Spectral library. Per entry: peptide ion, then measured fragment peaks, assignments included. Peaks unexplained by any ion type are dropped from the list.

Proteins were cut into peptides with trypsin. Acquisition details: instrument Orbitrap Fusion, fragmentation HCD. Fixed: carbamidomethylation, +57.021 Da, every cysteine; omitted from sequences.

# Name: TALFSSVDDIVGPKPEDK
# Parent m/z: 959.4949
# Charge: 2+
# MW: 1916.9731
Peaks
173.091 <62> b(2)
254.149 <35> int(VGP)
283.176 <17> int(GPK)
286.176 <100> b(3)
488.234 <59> y(4)
713.382 <17> y(6)
770.402 <77> y(7)
869.469 <27> y(8)
1097.580 <24> y(10)
1212.604 <31> y(11)
1398.703 <24> y(13)
1485.738 <36> y(14)
1486.738 <36> y(14) isotope
Match confidence: 0.99

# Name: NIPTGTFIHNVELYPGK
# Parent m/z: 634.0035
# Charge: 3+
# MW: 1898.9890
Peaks
186.123 <7> y(2)-H2O
200.139 <100> a(2)
204.134 <31> y(2)
228.134 <14> b(2)
301.187 <76> y(3)
464.250 <10> y(4)
558.294 <13> y(15)+++
558.629 <19> y(15)+++ isotope
737.887 <8> y(13)++
738.390 <10> y(13)++ isotope
788.411 <12> y(14)++
836.937 <30> y(15)++
919.480 <9> y(8)
1056.543 <14> y(9)
Match confidence: 0.99